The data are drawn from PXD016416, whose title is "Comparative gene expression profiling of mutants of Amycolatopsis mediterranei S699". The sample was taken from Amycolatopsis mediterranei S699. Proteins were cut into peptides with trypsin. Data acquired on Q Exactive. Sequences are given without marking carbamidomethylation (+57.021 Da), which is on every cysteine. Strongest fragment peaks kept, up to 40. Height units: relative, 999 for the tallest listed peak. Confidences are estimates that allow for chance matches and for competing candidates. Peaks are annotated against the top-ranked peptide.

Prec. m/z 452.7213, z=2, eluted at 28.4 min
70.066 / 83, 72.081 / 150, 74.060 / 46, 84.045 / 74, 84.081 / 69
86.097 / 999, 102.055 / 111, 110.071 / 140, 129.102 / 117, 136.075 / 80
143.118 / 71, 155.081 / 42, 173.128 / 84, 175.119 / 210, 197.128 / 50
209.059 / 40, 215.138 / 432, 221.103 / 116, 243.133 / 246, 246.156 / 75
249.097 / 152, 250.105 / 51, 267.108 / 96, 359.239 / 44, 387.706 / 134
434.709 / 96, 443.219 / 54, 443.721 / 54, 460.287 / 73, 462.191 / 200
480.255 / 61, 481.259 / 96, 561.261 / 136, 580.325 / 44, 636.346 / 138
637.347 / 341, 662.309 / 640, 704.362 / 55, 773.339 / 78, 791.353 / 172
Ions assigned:
175.119,y1 +R
246.156,y2 +A
359.239,y3 +L
460.287,y4 +T
704.362,y6 +DE
102.055,a1
443.721,p-H2O^2
74.060,immonium T
84.045,immonium E-H2O
86.097,immonium L/I
Match: EADETLAR (confident)
Elemental formula: C36H61N11O16
Monoisotopic mass: 903.4298 Da
Intensity explained: 29%
Bond coverage: 5 of 7
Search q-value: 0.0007
Species: Amycolatopsis mediterranei
Precursor neutral mass: 903.428 Da